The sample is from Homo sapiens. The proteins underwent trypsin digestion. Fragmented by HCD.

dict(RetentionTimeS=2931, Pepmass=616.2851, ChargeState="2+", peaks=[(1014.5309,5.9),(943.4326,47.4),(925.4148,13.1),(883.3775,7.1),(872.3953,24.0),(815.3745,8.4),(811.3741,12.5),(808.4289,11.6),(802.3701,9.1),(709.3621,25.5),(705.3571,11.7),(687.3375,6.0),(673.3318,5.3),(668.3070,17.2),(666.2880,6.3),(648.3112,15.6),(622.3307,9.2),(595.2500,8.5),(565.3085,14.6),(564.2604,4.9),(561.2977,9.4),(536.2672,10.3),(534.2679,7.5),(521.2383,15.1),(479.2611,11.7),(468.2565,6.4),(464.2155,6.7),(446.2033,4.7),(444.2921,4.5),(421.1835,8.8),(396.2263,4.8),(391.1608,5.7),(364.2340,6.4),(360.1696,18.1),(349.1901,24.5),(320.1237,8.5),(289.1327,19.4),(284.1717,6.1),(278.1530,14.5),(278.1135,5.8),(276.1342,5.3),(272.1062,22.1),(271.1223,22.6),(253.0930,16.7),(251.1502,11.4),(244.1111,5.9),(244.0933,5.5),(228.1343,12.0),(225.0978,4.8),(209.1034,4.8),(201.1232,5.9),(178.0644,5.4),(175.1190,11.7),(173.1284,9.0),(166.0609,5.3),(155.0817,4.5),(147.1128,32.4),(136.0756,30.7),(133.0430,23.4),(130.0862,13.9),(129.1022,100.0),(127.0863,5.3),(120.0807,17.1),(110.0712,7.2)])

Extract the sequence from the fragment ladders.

Given a precursor m/z of 616.2851 and a charge of 2+, the neutral mass equals 1230.556 Da.

y ions, from the C-terminus, starting at water plus a proton (19.018):
y1 147.1128: +128.0950 = K
y2 278.1530: +131.0402 = M
y3 349.1901: +71.0371 = A
y4 464.2155: +115.0254 = D
y5 521.2383: +57.0228 = G
y6 668.3070: +147.0687 = F
y7 815.3745: +147.0675 = F
y8 872.3953: +57.0208 = G
y9 943.4326: +71.0373 = A
Mass difference, last y ion to MH+: 288.13 = possibly C(+57.02) + K

The b ladder begins at 1.007 (a proton) and is read from the N-terminus:
b2 289.1327: +288.1254 = possibly C(+57.02) + K
b3 360.1696: +71.0369 = A
b5 564.2604: +204.0908 = possibly F + G
b? 883.3775: +319.1171 = an open gap
MH+ minus water minus the last b ion: 330.17 = an open gap

Combined: [288.1254 Da]AGFFGDAMK. These steps give only the mass of each gap.

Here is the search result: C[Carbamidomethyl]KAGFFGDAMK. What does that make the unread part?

The gap of 288.1254 is C[Carbamidomethyl]K, calculated 288.126.
Whole peptide: calculated 1230.553 Da, measured 1230.556.

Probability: 99%
Marked peaks:
- 129.1022: y1-H2O
- 943.4326: y9
- 147.1128: y1
- 349.1901: y3
- 872.3953: y8
- 133.0430: a1
- 271.1223: b2-H2O
- 272.1062: b2-NH3
- 289.1327: b2
- 360.1696: b3
- 668.3070: y6
- 120.0807: F immonium
- 521.2383: y5
- 278.1530: y2
- 130.0862: y1-NH3
- 925.4148: y9-H2O
- 536.2672: y10^2
- 320.1237: int(FGD)
- 815.3745: y7
- 883.3775: b8
- 464.2155: y4
- 391.1608: int(FGDA)
- 244.0933: int(GDA)
- 276.1342: int(AGF)
- 564.2604: b5
- 446.2033: y4-H2O